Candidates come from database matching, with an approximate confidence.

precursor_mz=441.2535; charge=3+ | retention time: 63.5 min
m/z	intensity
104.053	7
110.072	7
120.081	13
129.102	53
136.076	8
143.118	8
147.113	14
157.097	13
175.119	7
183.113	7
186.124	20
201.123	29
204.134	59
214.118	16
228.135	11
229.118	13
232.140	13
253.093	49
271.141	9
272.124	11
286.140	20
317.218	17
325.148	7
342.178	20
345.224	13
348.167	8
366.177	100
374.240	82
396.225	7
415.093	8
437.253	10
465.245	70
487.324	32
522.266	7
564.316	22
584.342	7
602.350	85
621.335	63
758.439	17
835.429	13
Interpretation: DHLVVGVDLGLGK 99%
Elemental formula: C59H100N16O18 | Monoisotopic mass: 1320.7402 Da | Error: -1.1 ppm | Share of listed intensity explained: 85% | Bonds covered: 11 of 12 | Neutral mass: 1320.739 Da
Peak identities: immonium H = 110.072 | y1-H2O = 129.102 | y1 = 147.113 | int(VG) = 157.097 | y2-H2O = 186.124 | int(DL-CO) = 201.123 | y2 = 204.134 | int(GLG) = 228.135 | int(DL) = 229.118 | b2 = 253.093 | int(GVD) = 272.124 | int(DLG) = 286.140 | y3 = 317.218 | b3-H2O = 348.167 | b3 = 366.177 | y4 = 374.240 | a4 = 437.253 | b4 = 465.245 | y5 = 487.324 | b5 = 564.316 | y6-H2O = 584.342 | y6 = 602.350 | b6 = 621.335 | y8 = 758.439 | b8 = 835.429

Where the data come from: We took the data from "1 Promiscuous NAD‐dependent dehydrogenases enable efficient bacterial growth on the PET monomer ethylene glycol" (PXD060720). This one is from Paracoccus denitrificans SD1. Experimental condition: material: cells. Cleavage enzyme: trypsin. Mass spectrometer Orbitrap Exploris 480, fragmentation HCD.